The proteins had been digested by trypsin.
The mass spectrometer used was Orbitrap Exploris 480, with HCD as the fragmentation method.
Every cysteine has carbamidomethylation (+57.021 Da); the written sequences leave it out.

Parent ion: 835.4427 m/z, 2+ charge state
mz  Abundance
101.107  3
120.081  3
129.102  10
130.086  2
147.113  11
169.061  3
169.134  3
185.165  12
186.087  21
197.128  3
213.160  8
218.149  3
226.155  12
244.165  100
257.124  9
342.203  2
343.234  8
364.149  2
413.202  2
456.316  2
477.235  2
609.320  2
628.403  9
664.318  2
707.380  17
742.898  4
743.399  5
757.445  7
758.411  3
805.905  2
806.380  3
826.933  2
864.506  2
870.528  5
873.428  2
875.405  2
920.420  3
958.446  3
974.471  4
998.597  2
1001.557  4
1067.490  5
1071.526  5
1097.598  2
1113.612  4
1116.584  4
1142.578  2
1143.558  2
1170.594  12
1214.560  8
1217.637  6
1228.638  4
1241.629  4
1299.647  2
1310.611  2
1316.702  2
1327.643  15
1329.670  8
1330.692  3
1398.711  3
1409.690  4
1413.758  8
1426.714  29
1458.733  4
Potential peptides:
#1 ANAPVTDHNFFLVPK | 99%
Calculated monoisotopic mass: 1668.8624 Da | Explained intensity: 77% | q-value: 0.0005 | Order taken from the database: A1-N2
Annotated peaks: K immonium = 101.107, F immonium = 120.081, y1-H2O = 129.102, y1-NH3 = 130.086, y1 = 147.113, b2-NH3 = 169.061, internal PV-CO = 169.134, internal LV-CO = 185.165, b2 = 186.087, internal PV = 197.128, internal LV = 213.160, y2-H2O = 226.155, y2 = 244.165, b3 = 257.124, y3 = 343.234, internal PVTD = 413.202, y4 = 456.316, y10^2 = 609.320, y12^2 = 707.380, y13^2 = 742.898, y13^2 iso1 = 743.399, b8 = 806.380, parent-NH3^2 = 826.933, y7 = 864.506, b9 = 920.420, y8 = 1001.557, b10 = 1067.490, y9 = 1116.584, b11 = 1214.560, y10 = 1217.637, a12 = 1299.647, b12-NH3 = 1310.611, y11 = 1316.702, b12 = 1327.643, a13 = 1398.711, b13-NH3 = 1409.690, y12 = 1413.758, b13 = 1426.714